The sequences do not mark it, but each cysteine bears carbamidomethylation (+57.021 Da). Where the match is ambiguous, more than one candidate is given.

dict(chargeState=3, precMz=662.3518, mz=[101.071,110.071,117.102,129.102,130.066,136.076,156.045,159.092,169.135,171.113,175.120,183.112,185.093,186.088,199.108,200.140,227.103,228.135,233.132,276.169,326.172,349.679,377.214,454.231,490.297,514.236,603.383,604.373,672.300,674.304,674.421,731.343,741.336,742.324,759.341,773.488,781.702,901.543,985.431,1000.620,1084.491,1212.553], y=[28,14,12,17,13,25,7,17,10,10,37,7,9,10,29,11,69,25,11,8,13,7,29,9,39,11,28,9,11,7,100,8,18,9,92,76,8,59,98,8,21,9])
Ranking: {"RGANDTGSPEVQVALLTTR": "firm"}
Modifications: none
Calculated mass: 1984.0338 Da
Mass error: -0.1 ppm
Share of listed intensity explained: 84%
Bond coverage: 12 of 18
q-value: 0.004
Termini: one end was not made by the enzyme
Residues the ladder does not order: R1-D5, T6-G7, P9-E10
Annotated peaks:
- 674.421: y6
- 985.431: b10
- 759.341: b8
- 773.488: y7
- 227.103: int PE
- 901.543: y8
- 490.297: y4
- 175.120: y1
- 377.214: y3
- 199.108: int PE-CO
- 101.071: Q immonium
- 603.383: y5
- 228.135: int VQ
- 1084.491: b11
- 741.336: b8-H2O
- 326.172: int PEV
- 672.300: b7
- 200.140: int VQ-CO
- 514.236: b5
- 186.088: int AN
- 171.113: int VA
- 742.324: b8-NH3
- 454.231: int PEVQ
- 1212.553: b12
- 185.093: int SP
- 731.343: a8
- 1000.620: y9
- 276.169: y2

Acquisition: This one is from Cupriavidus necator H16. Sample conditions: strain: Re2058/pCB113 (derived from H16); material: promoter pull-down eluate from crude protein extract; medium: mineral salts medium with canola oil and urea; treatment: promoter DNA pull-down. Cleaved with trypsin. The measurements were made on Q Exactive HF. Fragment m/z values are singly charged equivalents where a charge could be assigned, and as recorded otherwise.